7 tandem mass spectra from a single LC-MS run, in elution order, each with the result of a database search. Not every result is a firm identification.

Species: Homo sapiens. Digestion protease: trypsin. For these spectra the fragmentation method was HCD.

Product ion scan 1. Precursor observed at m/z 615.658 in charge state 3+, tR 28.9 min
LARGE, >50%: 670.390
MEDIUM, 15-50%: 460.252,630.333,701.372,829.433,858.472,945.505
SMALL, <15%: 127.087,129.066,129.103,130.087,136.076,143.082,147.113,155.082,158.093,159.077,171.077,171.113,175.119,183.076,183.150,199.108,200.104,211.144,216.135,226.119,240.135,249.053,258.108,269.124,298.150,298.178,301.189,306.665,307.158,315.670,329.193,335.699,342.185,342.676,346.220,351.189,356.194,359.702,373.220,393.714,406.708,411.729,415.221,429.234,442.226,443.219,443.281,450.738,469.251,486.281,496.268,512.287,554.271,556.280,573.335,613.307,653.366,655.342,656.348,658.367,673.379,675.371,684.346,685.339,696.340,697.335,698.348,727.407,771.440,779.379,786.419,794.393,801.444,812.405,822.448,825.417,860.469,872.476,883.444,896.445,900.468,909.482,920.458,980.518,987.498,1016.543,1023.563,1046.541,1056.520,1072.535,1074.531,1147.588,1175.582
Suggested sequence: RATR(+0.98)SGAQASSTPLSPTR
Probability: 95%
Also possible: none
Monoisotopic mass: 1843.9500 Da
Order taken from the database: R1-T3, S5-G6, P16-T17
Peak assignments:
* 129.066 = int GA
* 158.093 = y1-NH3
* 159.077 = int AS
* 171.113 = int TP-CO
* 175.119 = y1
* 183.150 = int PL-CO
* 199.108 = int TP
* 200.104 = int AQ
* 211.144 = int PL
* 298.178 = int PLS
* 306.665 = b6-H2O++
* 307.158 = b6-NH3++
* 315.670 = b6++
* 329.193 = b3
* 335.699 = y6++
* 342.185 = b7-H2O++
* 342.676 = b7-NH3++
* 351.189 = b7++
* 356.194 = y3-NH3
* 373.220 = y3
* 406.708 = b8-NH3++
* 415.221 = b8++
* 442.226 = b9-NH3++
* 450.738 = b9++
* 460.252 = y4
* 469.251 = b4-NH3
* 486.281 = b4
* 556.280 = b5-NH3
* 573.335 = y5
* 613.307 = b6-NH3
* 630.333 = b6
* 653.366 = y6-NH3
* 670.390 = y6
* 673.379 = a7
* 684.346 = b7-NH3
* 701.372 = b7
* 771.440 = y7
* 812.405 = b8-NH3
* 829.433 = b8
* 858.472 = y8
* 872.476 = a9
* 883.444 = b9-NH3
* 900.468 = b9
* 945.505 = y9
* 987.498 = b10
* 1016.543 = y10
* 1046.541 = a11
* 1056.520 = b11-H2O
* 1074.531 = b11
* 1147.588 = a12
* 1175.582 = b12

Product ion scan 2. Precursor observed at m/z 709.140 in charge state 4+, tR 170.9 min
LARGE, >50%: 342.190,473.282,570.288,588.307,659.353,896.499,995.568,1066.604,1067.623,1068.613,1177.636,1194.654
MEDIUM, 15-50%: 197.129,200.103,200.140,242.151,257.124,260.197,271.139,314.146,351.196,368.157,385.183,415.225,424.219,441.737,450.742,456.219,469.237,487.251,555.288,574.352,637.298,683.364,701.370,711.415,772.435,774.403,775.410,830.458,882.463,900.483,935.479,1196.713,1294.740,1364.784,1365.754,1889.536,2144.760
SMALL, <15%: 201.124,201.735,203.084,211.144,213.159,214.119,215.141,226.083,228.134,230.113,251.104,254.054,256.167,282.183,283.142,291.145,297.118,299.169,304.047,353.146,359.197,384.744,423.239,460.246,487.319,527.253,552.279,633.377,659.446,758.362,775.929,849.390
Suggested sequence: QTASVTLQAIAAQNAAVQAVNAHSNILK as its M+1 isotope
Probability: 80%
Also possible: QTASVTLQAIAAQN(+0.98)AAVQAVNAHSNILK (prob. 5%)
Peak assignments (best match):
* 230.113 = b2
* 242.151 = int AAV
* 256.167 = int AIA
* 257.124 = int NAA
* 260.197 = y2
* 271.139 = int AAQ
* 283.142 = b3-H2O
* 299.169 = int AVQ
* 314.146 = int AQN
* 385.183 = int AAQN
* 469.237 = b5-H2O
* 487.251 = b5
* 487.319 = y4
* 570.288 = b6-H2O
* 574.352 = y5
* 588.307 = b6
* 683.364 = b7-H2O
* 701.370 = b7
* 711.415 = y6
* 830.458 = y16-H2O++
* 882.463 = b9-H2O
* 896.499 = y8
* 900.483 = b9
* 995.568 = y9
* 1066.604 = y10
* 1177.636 = y11-NH3
* 1194.654 = y11
* 1364.784 = y13

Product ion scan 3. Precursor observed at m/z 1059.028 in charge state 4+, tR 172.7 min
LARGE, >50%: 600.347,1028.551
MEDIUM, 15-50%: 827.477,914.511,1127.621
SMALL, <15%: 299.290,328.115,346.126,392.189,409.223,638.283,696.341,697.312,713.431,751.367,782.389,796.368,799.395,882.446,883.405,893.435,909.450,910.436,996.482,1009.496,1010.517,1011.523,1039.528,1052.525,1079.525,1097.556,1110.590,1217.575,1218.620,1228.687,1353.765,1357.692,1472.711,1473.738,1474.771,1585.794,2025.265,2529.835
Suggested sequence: QVKDNENVVNEYSSELEKHQLYIDETVNSNIPTNLR as its M+1 isotope
Probability: 90%
Also possible: none
Monoisotopic mass: 4231.0669 Da
Order taken from the database: Q1-Y22, P32-R36
Peak assignments:
* 328.115 = int DET-H2O
* 346.126 = int DET
* 600.347 = y5
* 696.341 = b6-H2O
* 697.312 = b6-NH3
* 713.431 = y6
* 827.477 = y7
* 909.450 = b8-H2O
* 910.436 = b8-NH3
* 914.511 = y8
* 1009.496 = b9-NH3
* 1011.523 = y9-NH3
* 1028.551 = y9
* 1110.590 = y10-NH3
* 1127.621 = y10
* 1228.687 = y11
* 1357.692 = y12
* 1472.711 = y13
* 1473.738 = y25-NH3++
* 1585.794 = y14

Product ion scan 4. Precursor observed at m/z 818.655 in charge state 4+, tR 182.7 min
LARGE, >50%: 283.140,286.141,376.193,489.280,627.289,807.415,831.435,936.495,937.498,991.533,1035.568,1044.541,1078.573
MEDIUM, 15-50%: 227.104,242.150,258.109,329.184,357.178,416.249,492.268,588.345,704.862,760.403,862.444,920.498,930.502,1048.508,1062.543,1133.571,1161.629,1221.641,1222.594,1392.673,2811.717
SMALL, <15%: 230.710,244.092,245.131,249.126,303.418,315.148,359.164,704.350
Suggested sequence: LNDHFPLVVWQTGSGTQTNMNVNEVISNR as its M+1 isotope
Probability: 75%
Also possible: LNDHFPLVVWQTGSGTQTN(+0.98)MNVNEVISNR (prob. 5%); anything else (prob. 20%)
The extra dalton could be deamidation or an isotope peak.
Peak assignments (best match):
* 244.092 = int NE
* 245.131 = int FP
* 315.148 = int WQ
* 359.164 = y3-NH3
* 376.193 = y3
* 489.280 = y4
* 588.345 = y5
* 627.289 = b5
* 831.435 = y7
* 930.502 = y8
* 936.495 = b8
* 937.498 = b8 13C
* 1035.568 = b9
* 1044.541 = y9
* 1048.508 = b19++
* 1221.641 = b10

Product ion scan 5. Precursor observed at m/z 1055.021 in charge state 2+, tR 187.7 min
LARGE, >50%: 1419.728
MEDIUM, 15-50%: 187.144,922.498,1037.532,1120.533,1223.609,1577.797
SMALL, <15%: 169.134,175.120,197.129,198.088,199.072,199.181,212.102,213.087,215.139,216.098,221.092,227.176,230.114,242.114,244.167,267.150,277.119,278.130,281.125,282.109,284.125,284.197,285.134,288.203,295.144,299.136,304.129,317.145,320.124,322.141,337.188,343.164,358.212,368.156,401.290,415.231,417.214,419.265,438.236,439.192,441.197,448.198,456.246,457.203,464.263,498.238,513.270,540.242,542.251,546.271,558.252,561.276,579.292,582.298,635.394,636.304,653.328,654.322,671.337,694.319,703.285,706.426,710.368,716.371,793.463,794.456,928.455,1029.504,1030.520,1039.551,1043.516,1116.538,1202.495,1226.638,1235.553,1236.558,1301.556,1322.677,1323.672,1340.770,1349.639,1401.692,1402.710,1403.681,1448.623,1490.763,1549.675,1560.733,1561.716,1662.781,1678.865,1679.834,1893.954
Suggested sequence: TISQTSAPVWDESASFLIR as its M+1 isotope
Probability: 90%
Also possible: none
Monoisotopic mass: 2107.0586 Da
Order taken from the database: T1-I2, S3-Q4
Peak assignments:
* 175.120 = y1
* 187.144 = a2
* 197.129 = b2-H2O
* 198.088 = int SQ-H2O
* 199.181 = int LI-CO
* 212.102 = int QT-H2O
* 215.139 = b2
* 216.098 = int SQ
* 227.176 = int LI
* 230.114 = int QT
* 288.203 = y2
* 299.136 = int SQT-H2O
* 317.145 = int SQT
* 401.290 = y3
* 498.238 = int PVWD
* 513.270 = b5-H2O
* 635.394 = y5
* 653.328 = y11-NH3++
* 671.337 = b7-H2O
* 706.426 = y6
* 710.368 = y12++
* 793.463 = y7
* 922.498 = y8
* 1037.532 = y9
* 1223.609 = y10
* 1322.677 = y11
* 1323.672 = y11 13C
* 1402.710 = y12-NH3
* 1419.728 = y12
* 1490.763 = y13
* 1560.733 = b15
* 1577.797 = y14
* 1678.865 = y15
* 1893.954 = y17

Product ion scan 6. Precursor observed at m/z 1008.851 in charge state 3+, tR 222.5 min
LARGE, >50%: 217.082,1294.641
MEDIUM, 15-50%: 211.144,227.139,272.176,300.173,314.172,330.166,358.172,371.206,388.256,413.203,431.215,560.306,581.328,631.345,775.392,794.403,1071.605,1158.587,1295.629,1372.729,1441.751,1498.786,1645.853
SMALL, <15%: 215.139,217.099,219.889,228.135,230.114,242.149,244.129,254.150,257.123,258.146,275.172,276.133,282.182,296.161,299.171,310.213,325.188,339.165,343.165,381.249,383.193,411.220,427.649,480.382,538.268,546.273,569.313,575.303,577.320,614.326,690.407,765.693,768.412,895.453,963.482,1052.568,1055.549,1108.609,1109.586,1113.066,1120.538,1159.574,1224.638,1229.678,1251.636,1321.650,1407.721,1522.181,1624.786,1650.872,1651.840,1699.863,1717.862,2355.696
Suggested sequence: SELTQQLNALFQDKLGEVNTYAGDLQK as its M+1 isotope
Probability: 65%
Also possible: SELTQQLN(+0.98)ALFQDKLGEVNTYAGDLQK (prob. 20%)
Peak assignments (best match):
* 217.082 = b2
* 258.146 = y2-NH3
* 275.172 = y2
* 299.171 = int LNA
* 330.166 = b3
* 343.165 = int EVN
* 358.172 = int TQQ
* 388.256 = y3
* 413.203 = b4-H2O
* 431.215 = b4
* 546.273 = y10-NH3++
* 560.306 = y5
* 614.326 = y6-NH3
* 631.345 = y6
* 768.412 = y14++
* 794.403 = y7
* 895.453 = y8
* 963.482 = y17++
* 1055.549 = y19++
* 1224.638 = y22-NH3++
* 1294.641 = y12
* 1407.721 = y13

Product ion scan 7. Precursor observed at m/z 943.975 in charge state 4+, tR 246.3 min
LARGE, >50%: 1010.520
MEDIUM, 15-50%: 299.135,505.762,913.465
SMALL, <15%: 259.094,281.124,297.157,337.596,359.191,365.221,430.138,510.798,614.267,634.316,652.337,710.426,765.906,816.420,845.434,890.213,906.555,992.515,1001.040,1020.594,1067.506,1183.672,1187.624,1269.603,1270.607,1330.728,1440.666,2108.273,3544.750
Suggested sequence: LVLNRNPVNYFAEVEQIAFDPSN(+0.98)MPPGIEASPDK
Probability: 50%
Also possible: LVLNRNPVNYFAEVEQIAFDPSNMPPGIEASPDK as its M+1 isotope (prob. 35%); anything else (prob. 15%)
The extra dalton could be deamidation or an isotope peak.
Peak assignments (best match):
* 359.191 = y3
* 365.221 = int PPGI
* 505.762 = y10++
* 510.798 = b9++
* 710.426 = b6
* 765.906 = b13++
* 816.420 = y8
* 906.555 = b8
* 913.465 = y9
* 992.515 = y10-H2O
* 1010.520 = y10
* 1020.594 = b9
* 1183.672 = b10
* 1330.728 = b11
* 1440.666 = y14